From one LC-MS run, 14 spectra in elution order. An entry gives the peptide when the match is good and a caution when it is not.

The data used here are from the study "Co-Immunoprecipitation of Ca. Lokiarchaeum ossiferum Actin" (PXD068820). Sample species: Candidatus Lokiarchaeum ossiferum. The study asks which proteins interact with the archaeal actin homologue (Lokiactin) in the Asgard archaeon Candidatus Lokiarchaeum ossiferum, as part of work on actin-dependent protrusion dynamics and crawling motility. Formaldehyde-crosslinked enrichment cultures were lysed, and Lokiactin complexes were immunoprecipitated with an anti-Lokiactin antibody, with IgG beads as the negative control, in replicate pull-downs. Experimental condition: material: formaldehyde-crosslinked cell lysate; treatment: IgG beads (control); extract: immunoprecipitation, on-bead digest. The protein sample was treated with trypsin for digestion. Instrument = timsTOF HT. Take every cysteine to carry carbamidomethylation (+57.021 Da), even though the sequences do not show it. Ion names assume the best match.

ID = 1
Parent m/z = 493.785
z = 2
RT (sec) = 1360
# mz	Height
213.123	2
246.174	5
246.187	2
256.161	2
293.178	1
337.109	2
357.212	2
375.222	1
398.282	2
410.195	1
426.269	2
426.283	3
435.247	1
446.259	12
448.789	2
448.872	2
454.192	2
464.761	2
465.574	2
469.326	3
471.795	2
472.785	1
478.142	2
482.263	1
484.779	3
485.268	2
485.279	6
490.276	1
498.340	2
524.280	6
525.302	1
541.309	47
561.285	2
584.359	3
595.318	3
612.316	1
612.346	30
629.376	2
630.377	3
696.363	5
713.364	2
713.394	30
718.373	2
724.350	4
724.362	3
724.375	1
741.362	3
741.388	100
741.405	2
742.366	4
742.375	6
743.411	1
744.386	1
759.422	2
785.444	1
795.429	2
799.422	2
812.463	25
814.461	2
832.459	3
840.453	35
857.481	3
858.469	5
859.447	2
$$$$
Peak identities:
357.212 → y3-H2O+
375.222 → y3+
426.283 → b4+
446.259 → y4+
484.779 → parent-H2O++
485.268 → parent-NH3++
524.280 → b5-NH3+
541.309 → b5+
561.285 → y5+
595.318 → b6-NH3+
612.346 → b6+
713.394 → a7+
724.362 → b7-NH3+
741.388 → b7+
812.463 → y8-H2O+
840.453 → b8+
Candidate: RLGVDAEVK
Posterior probability: 99%
Intensity explained: 73%; Order not shown by the fragments: R1-V4

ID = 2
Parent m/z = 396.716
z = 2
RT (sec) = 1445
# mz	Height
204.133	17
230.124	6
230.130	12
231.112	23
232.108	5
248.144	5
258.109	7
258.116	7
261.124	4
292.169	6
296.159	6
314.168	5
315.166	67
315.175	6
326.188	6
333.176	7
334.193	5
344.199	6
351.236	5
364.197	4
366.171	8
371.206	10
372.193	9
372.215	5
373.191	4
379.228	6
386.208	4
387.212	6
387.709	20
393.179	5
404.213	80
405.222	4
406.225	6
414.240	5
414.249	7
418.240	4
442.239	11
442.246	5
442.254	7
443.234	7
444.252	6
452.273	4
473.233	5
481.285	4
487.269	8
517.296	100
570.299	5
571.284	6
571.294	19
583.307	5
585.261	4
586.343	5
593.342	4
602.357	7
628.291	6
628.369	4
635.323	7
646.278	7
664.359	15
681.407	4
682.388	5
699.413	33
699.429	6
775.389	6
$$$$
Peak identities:
204.133 → y2+
258.109 → int AEG
296.159 → int LAE-H2O
314.168 → int LAE
315.166 → y3-H2O+
333.176 → y3+
371.206 → b3-H2O+
372.193 → b3-NH3+
387.709 → parent-H2O++
404.213 → y4+
442.246 → b4-H2O+
517.296 → y5+
571.284 → b5-H2O+
664.359 → y6+
Candidate: QFLAEGK
Posterior probability: 99%
Intensity explained: 51%; Order not shown by the fragments: G6-K7

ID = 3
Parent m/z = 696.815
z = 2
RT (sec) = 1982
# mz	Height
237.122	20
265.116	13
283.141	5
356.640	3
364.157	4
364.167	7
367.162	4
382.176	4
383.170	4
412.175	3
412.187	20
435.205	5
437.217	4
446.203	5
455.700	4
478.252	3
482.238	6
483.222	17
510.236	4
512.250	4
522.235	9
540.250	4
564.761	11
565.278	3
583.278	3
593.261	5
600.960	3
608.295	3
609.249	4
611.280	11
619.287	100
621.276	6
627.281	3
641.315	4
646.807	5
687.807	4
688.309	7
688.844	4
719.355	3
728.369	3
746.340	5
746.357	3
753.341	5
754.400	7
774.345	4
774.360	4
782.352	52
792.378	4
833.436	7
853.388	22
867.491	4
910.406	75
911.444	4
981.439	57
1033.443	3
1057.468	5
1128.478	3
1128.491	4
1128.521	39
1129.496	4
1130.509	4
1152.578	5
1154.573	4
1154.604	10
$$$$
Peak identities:
237.122 → a2+
265.116 → b2+
364.167 → y3+
382.176 → int YFA
383.170 → y7-NH3++
412.187 → b3+
435.205 → y4+
455.700 → y9++
483.222 → b4+
512.250 → a5+
522.235 → y5+
540.250 → b5+
564.761 → y11++
593.261 → b6-H2O+
611.280 → b6+
619.287 → y6+
687.807 → parent-H2O++
688.309 → parent-NH3++
774.345 → b7+
782.352 → y7+
853.388 → y8+
910.406 → y9+
981.439 → y10+
1128.521 → y11+
Candidate: TYFAGAYPSACGK
Posterior probability: 99%
Intensity explained: 74%; Order not shown by the fragments: T1-Y2, C11-K13

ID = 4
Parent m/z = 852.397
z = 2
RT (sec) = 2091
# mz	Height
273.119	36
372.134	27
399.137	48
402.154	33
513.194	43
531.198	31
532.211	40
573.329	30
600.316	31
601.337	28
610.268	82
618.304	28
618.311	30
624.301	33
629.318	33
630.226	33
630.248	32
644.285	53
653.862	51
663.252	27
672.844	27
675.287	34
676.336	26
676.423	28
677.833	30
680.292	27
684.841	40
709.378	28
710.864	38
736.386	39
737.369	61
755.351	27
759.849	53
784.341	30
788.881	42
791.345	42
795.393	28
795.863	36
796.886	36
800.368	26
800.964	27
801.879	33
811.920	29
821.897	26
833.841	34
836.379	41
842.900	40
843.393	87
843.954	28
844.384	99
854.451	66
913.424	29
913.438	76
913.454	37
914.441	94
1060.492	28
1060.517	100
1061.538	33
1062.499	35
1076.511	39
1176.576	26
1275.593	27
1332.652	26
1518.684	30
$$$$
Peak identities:
273.119 → a3+
402.154 → b4+
513.194 → b5-H2O+
531.198 → b5+
618.311 → y5+
644.285 → b6+
737.369 → y6-H2O+
755.351 → y6+
759.849 → y13++
791.345 → b7+
843.393 → parent-H2O++
913.438 → y8+
1060.517 → y9+
1518.684 → y13+
Candidate: NADTELFGTHENDLK
Posterior probability: 90%
Intensity explained: 28%; Order not shown by the fragments: N1-A2, D3-T4, G8-T9, E11-K15

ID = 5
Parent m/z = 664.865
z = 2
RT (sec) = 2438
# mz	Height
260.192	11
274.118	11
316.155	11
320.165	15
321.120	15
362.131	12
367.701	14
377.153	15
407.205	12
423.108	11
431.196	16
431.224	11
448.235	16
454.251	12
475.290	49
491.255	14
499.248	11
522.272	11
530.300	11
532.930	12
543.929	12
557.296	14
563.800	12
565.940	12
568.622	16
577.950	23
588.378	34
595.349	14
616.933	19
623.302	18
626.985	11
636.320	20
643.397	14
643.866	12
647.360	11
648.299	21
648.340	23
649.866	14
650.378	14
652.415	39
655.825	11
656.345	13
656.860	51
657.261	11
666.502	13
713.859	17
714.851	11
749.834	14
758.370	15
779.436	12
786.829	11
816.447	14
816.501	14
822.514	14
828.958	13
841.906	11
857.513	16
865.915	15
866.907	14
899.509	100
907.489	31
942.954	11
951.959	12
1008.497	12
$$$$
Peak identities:
274.118 → b2+
448.235 → b8-H2O++
656.345 → parent-NH3++
899.509 → y8+
Candidate: SWRPFPAAQLR
Posterior probability: 60%
Next best: none of these (40%)

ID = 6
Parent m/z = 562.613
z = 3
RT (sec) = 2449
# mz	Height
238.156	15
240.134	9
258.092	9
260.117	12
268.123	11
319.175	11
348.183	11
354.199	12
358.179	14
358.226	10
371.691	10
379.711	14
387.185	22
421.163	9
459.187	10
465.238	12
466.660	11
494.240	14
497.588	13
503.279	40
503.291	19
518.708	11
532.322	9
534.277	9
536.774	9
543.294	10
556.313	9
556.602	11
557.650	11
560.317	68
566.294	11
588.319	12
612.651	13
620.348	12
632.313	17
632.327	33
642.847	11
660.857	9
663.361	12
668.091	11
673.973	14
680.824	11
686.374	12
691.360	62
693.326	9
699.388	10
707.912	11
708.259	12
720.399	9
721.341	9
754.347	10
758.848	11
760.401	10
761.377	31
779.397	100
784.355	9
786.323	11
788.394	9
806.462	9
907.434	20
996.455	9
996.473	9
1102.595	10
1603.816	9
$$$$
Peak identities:
387.185 → y3-NH3+
503.279 → y4+
503.291 → b4+
532.322 → a5+
543.294 → b5-NH3+
556.602 → parent-H2O+++
560.317 → b5+
632.327 → y5+
663.361 → a6+
691.360 → b6+
761.377 → b7-NH3+
779.397 → y6+
907.434 → b8+
Candidate: KFQVGMSEFEVQEK
Posterior probability: 90%
Intensity explained: 44%; Order not shown by the fragments: K1-V4, S7-E8, V11-K14

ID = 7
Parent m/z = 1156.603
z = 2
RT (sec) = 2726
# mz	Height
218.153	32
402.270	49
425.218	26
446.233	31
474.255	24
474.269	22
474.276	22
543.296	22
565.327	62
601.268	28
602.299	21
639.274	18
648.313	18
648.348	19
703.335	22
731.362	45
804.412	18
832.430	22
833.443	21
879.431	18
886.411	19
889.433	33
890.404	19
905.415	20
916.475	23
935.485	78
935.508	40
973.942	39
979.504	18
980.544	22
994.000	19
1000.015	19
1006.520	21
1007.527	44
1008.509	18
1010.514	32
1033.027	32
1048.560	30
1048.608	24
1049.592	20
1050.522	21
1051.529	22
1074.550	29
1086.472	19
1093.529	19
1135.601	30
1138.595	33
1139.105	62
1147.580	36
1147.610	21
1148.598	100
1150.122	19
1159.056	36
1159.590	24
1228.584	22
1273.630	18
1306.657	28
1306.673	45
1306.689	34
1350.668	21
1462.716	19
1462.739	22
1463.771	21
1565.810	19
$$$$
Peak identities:
218.153 → y2+
402.270 → y4+
474.269 → b4+
543.296 → b5-H2O+
565.327 → y5+
648.348 → b6+
731.362 → b7-H2O+
832.430 → b8-H2O+
889.433 → b9-H2O+
935.485 → y9+
1006.520 → b10+
1048.560 → y10+
1050.522 → y21++
1147.580 → parent-H2O++
1306.673 → y13+
1462.739 → y15+
Candidate: IVNFSSTTGVSGNIGQANYAIAK
Posterior probability: 90%
Intensity explained: 31%; Order not shown by the fragments: I1-V2, N3-F4, G9-V10, S11-N13, G15-N18, A20-I21, A22-K23

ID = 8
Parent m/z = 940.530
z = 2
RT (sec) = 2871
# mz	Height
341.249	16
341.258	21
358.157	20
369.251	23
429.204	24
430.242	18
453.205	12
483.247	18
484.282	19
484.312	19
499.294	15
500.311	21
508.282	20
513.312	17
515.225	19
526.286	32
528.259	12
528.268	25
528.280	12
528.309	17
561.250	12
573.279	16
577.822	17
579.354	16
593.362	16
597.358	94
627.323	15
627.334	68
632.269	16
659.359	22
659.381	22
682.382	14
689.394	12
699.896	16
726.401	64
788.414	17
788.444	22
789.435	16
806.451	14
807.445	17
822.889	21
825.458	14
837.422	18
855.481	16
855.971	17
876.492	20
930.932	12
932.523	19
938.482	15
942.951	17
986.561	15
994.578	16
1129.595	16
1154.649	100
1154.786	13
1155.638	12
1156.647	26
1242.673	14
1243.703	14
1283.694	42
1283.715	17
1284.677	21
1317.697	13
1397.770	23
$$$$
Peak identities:
358.157 → int DLE
369.251 → b4+
484.282 → b5+
528.309 → y4-NH3+
577.822 → y10++
579.354 → b6-H2O+
597.358 → b6+
659.381 → y5+
726.401 → b7+
788.414 → y6+
855.481 → y15++
876.492 → b9-H2O+
986.561 → y8+
1154.649 → y10+
1283.694 → y11+
1317.697 → b13-H2O+
Candidate: AVVVDLEPAVVENIREK
Posterior probability: 99%
Intensity explained: 37%; Order not shown by the fragments: A1-V2, P8-A9, N13-K17

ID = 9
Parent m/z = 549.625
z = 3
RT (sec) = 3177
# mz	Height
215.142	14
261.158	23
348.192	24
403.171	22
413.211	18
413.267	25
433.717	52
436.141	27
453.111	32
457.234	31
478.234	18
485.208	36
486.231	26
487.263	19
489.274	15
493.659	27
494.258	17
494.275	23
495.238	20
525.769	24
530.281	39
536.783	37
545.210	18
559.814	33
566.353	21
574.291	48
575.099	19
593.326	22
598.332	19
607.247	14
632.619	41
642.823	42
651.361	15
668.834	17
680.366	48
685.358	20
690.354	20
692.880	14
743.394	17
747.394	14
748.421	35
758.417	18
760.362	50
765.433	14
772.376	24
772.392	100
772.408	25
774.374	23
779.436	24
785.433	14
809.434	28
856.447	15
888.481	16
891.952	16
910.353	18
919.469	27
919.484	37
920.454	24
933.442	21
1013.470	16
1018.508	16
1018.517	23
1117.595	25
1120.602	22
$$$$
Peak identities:
261.158 → y3+
348.192 → y4+
530.281 → b5+
598.332 → y6+
680.366 → y13++
685.358 → y7+
772.392 → y8+
919.469 → y9+
1018.517 → y10+
1117.595 → y11+
Candidate: VSTLEVVFSSLHSGGK
Posterior probability: 99%
Intensity explained: 21%; Order not shown by the fragments: V1-T3, L4-E5, L11-H12, G14-K16

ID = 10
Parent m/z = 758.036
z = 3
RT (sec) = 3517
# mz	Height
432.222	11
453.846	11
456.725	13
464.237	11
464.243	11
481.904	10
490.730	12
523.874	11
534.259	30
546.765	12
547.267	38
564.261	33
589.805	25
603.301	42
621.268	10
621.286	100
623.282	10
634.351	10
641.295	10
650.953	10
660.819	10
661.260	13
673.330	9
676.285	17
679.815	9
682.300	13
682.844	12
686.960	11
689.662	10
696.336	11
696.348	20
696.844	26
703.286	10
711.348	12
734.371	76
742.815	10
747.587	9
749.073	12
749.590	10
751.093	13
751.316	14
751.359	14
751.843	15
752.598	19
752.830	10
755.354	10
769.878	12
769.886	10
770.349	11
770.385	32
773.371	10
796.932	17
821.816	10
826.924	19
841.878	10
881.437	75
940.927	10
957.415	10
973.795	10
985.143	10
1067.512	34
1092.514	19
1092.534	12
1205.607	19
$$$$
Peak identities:
432.222 → y8-H2O++
534.259 → y9++
546.765 → b11++
564.261 → y5+
603.301 → b12++
621.286 → y6+
696.348 → b13++
696.844 → b13++ 13C
734.371 → y7+
769.878 → b14++
881.437 → y8+
1067.512 → y9+
1092.514 → b11+
1205.607 → b12+
Candidate: TGAPHMTPIEGLWFIGSQSDK
Posterior probability: 90%
Intensity explained: 44%; Order not shown by the fragments: T1-G11, S17-K21

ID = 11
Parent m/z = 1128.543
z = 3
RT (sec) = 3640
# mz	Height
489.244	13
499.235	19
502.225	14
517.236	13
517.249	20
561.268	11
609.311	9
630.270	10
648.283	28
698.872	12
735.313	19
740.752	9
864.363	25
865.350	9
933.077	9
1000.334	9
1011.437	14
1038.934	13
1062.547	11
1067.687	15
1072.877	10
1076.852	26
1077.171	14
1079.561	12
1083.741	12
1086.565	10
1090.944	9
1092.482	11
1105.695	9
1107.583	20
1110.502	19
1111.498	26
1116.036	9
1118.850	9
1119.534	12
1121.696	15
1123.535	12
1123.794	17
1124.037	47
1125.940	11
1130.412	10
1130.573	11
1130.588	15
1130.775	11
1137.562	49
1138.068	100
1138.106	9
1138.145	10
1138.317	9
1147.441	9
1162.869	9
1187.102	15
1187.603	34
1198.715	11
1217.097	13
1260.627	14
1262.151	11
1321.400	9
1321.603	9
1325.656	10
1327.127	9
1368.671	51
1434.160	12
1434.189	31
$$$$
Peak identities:
499.235 → b5-H2O+
517.249 → b5+
630.270 → b6-H2O+
648.283 → b6+
735.313 → b7+
864.363 → b8+
1011.437 → b9+
1092.482 → b10-H2O+
1110.502 → b10+
1137.562 → y21++
1138.068 → y21++ 13C
1187.102 → y22++
1187.603 → y22++ 13C
1260.627 → y23++
1368.671 → y25++
1434.189 → y26++
Candidate: GVCTVMSEFVPIASSM[Oxidation]FEPGRPGEDSIQLAR
Posterior probability: 55%
Next best: none of these (45%)

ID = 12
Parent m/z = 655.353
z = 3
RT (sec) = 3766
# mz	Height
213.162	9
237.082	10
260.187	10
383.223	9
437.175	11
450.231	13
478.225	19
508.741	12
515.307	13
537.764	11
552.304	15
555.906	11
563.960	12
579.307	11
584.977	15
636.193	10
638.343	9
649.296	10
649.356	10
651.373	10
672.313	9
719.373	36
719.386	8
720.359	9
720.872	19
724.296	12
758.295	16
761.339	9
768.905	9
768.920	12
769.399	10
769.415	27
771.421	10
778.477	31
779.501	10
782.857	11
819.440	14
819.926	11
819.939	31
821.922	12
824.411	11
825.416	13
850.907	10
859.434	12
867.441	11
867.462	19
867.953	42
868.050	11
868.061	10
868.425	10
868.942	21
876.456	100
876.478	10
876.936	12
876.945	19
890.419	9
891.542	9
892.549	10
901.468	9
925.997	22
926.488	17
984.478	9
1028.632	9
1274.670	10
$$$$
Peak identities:
213.162 → b2+
552.304 → y4+
649.356 → parent-H2O+++
719.373 → y11++
768.905 → y12++
778.477 → y6+
819.440 → y13++
867.441 → y14-H2O++
867.953 → y14-NH3++
876.456 → y14++
891.542 → y7+
925.997 → y15++
1028.632 → y8+
1274.670 → y10+
Candidate: LVNTVYMDHIILEYIK
Posterior probability: 99%
Intensity explained: 34%; Order not shown by the fragments: M7-D8, E13-K16

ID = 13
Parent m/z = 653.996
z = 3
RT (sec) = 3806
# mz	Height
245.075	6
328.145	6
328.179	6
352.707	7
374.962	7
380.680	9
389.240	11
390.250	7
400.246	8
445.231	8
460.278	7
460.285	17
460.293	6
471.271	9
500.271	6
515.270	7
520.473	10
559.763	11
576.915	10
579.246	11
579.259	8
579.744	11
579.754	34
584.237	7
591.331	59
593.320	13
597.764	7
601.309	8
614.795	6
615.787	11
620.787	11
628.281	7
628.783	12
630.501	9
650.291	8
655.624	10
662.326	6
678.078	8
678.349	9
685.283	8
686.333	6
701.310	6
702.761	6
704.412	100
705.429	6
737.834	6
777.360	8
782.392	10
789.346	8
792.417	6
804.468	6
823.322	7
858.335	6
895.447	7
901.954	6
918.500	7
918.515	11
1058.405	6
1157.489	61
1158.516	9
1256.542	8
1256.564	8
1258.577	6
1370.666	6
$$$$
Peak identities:
245.075 → int ED
352.707 → y6++
460.285 → y4+
515.270 → y9-H2O++
579.246 → b10++
579.744 → b10++ 13C
591.331 → y5+
628.783 → b11++
704.412 → y6+
777.360 → b14-H2O++
782.392 → b7+
918.500 → y8+
1157.489 → b10+
1256.564 → b11+
Candidate: VYVHPDAMEDVLMAITR
Posterior probability: 90%
Intensity explained: 44%; Order not shown by the fragments: V1-A7, M8-E9, A14-R17

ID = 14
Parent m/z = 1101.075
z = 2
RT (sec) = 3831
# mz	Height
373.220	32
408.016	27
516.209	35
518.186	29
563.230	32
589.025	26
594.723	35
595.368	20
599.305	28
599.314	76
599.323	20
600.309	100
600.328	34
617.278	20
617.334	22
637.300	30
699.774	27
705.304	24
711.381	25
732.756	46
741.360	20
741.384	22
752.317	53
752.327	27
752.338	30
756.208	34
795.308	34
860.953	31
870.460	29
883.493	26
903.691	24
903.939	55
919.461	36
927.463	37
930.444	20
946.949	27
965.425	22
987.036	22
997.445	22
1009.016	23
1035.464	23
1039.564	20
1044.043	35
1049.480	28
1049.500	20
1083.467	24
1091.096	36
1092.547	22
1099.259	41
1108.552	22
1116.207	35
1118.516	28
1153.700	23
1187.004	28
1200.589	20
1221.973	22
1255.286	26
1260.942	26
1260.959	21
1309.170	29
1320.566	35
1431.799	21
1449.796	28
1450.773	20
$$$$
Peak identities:
373.220 → y3+
599.314 → y5+
637.300 → b6+
741.384 → y7+
752.327 → b7+
860.953 → y17++
1039.564 → y10+
1049.500 → b10+
1092.547 → parent-NH3++
1431.799 → y14-H2O+
1449.796 → y14+
Candidate: AFFDGVDPSILLGQAAPEPTR
Posterior probability: 90%
Intensity explained: 17%; Order not shown by the fragments: A1-D4, G5-V6, P8-I10, L12-Q14, P17-E18, P19-R21